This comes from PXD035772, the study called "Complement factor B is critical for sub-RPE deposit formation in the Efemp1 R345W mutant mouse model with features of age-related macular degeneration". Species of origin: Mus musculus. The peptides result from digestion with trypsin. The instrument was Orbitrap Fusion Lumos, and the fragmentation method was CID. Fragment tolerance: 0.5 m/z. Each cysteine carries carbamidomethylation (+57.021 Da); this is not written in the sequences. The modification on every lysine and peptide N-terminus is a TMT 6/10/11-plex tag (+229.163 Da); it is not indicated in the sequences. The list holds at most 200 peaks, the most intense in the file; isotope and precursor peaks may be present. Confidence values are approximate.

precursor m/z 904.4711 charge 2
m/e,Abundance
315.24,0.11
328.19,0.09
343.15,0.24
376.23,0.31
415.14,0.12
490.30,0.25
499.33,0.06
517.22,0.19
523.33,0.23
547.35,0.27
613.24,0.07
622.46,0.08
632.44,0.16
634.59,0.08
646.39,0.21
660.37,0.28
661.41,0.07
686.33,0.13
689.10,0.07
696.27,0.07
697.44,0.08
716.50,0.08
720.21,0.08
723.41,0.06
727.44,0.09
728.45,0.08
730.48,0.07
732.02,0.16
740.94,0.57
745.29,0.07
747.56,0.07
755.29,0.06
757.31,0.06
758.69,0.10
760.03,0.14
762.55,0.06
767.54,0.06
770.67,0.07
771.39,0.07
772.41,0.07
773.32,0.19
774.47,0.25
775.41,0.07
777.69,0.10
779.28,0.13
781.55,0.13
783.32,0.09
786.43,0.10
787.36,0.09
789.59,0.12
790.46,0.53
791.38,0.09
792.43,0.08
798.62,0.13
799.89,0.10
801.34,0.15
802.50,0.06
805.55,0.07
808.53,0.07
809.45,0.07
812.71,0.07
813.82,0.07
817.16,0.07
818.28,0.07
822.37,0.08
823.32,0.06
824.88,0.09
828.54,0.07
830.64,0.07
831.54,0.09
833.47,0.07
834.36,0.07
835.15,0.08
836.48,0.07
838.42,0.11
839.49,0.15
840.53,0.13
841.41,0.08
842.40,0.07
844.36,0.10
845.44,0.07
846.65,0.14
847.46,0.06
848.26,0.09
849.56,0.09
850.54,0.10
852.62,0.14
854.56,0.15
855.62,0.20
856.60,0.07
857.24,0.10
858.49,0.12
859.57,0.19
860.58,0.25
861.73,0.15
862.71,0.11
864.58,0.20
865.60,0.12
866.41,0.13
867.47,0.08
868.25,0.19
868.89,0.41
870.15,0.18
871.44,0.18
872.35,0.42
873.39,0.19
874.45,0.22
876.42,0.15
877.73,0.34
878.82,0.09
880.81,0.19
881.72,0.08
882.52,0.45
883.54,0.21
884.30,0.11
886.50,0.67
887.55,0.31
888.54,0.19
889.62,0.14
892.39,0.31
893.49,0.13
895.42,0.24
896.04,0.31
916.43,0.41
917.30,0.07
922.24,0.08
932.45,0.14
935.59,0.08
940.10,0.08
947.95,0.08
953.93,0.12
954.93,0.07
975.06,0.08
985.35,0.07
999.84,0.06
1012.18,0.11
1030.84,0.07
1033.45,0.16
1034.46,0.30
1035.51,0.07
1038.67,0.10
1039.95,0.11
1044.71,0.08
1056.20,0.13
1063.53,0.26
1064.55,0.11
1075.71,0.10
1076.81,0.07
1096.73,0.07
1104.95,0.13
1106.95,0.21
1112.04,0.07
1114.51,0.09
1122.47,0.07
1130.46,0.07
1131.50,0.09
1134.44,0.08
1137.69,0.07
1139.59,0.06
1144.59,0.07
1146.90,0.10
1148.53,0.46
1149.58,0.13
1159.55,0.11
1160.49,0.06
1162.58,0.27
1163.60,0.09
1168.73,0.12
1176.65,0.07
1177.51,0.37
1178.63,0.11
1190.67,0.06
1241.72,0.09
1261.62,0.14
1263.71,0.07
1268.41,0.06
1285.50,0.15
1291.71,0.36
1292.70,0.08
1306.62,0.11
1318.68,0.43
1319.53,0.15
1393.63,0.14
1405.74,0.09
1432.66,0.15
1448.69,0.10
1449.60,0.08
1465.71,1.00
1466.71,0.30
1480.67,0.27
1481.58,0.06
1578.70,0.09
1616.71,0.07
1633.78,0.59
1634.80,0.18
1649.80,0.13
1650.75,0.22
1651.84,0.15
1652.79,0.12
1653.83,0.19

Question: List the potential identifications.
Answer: IFGINGTTEENLDR
Est. probability: 0.99
Next best: none

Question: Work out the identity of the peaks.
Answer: y13 = 1465.71; b13 = 1633.78; y10 = 1148.53; y12 = 1318.68; b10 = 1291.71; y13 M+1 = 1466.71; y9 = 1034.46; b4 = 660.37; b9 = 1162.58; b3 = 547.35; b5 = 774.47; b2 = 490.30; b1 = 343.15; precursor-H2O++ = 895.42; y5 = 646.39; y4 = 517.22; b13 M+1 = 1634.80; a4 = 632.44; y7 = 876.42; y12 M+1 = 1319.53; b7 = 932.45; y11 = 1261.62; y10 M+1 = 1149.58; a1 = 315.24; y13-NH3 = 1448.69; b6 = 831.54; y10-NH3 = 1131.50; b11 = 1405.74; b9 M+1 = 1163.60; y13-NH3 M+1 = 1449.60; b10 M+1 = 1292.70; b9-H2O = 1144.59; b4 M+1 = 661.41; a10 = 1263.71; b13-NH3 = 1616.71; y9 M+1 = 1035.51; y10-H2O = 1130.46; y4-H2O = 499.33